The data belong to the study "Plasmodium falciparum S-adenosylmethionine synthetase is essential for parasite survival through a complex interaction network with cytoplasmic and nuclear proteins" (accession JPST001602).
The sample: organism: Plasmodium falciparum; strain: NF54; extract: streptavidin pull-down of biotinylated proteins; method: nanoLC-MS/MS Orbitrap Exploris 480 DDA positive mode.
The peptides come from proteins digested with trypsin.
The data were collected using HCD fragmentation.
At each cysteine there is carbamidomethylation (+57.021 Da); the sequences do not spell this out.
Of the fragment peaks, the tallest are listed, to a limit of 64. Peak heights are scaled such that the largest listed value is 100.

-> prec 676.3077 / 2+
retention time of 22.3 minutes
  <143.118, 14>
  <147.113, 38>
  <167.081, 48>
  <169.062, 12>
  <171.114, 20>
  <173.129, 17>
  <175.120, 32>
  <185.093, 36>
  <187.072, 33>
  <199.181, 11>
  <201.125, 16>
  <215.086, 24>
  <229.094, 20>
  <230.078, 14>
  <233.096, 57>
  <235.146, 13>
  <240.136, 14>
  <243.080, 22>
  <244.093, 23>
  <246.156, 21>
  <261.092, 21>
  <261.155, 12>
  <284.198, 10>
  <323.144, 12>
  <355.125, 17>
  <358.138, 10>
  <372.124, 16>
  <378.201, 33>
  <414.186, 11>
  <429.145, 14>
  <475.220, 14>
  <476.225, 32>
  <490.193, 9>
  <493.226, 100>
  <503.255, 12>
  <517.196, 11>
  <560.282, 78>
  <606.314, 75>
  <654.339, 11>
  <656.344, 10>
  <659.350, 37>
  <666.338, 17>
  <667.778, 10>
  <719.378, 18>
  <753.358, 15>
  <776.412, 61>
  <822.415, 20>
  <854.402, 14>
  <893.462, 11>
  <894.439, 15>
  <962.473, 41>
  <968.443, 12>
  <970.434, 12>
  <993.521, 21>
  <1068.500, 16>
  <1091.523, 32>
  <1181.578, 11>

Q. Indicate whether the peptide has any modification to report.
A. Yes, modified as follows: deamidation on N9.

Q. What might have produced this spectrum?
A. EMEGEGILN[+0.9840]GSSK
Reliability: near certain
Runners-up: none close

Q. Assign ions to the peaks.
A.
- 493.226: y5
- 606.314: y6
- 776.412: y8
- 233.096: a2
- 962.473: y10
- 147.113: y1
- 378.201: y4
- 1091.523: y11
- 244.093: int(GEG)
- 243.080: b2-H2O
- 261.092: b2
- 372.124: b3-H2O
- 475.220: y5-H2O
- 429.145: b4-H2O
- 284.198: int(GIL)